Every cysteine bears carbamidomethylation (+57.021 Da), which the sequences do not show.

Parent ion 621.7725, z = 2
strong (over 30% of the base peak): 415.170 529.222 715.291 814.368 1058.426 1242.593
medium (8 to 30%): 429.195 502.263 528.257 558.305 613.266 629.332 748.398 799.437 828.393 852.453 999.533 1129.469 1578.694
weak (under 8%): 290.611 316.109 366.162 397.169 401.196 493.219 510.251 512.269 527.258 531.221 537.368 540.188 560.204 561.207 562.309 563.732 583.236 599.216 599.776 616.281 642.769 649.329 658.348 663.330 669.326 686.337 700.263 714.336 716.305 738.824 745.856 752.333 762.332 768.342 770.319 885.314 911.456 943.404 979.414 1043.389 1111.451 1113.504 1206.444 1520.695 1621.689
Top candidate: LADEVWNMQH [99%]
Mods: none
Calculated mass: 1241.5499 Da
Error: -15.6 ppm
Share of listed intensity explained: 49%
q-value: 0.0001
Precursor neutral mass: 1241.530 Da
Interpreted peaks: 316.109 internal-ADE, 415.170 y3, 429.195 b4, 510.251 b5-H2O, 528.257 b5, 529.222 y4, 613.266 precursor-NH3 2+, 714.336 b6, 715.291 y5, 814.368 y6, 828.393 b7, 943.404 y7, 1058.426 y8, 1111.451 y9-H2O, 1129.469 y9

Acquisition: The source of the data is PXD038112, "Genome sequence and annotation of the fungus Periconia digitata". Origin (species): Periconia digitata. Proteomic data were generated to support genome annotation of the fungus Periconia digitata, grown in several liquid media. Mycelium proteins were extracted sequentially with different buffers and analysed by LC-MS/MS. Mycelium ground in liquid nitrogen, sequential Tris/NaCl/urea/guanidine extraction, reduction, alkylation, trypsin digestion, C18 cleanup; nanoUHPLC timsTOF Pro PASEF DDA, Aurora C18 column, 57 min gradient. Sample details: strain: Y3 (CNCM I-4278); material: mycelium. The enzyme used for digestion was trypsin. MS instrument: timsTOF Pro.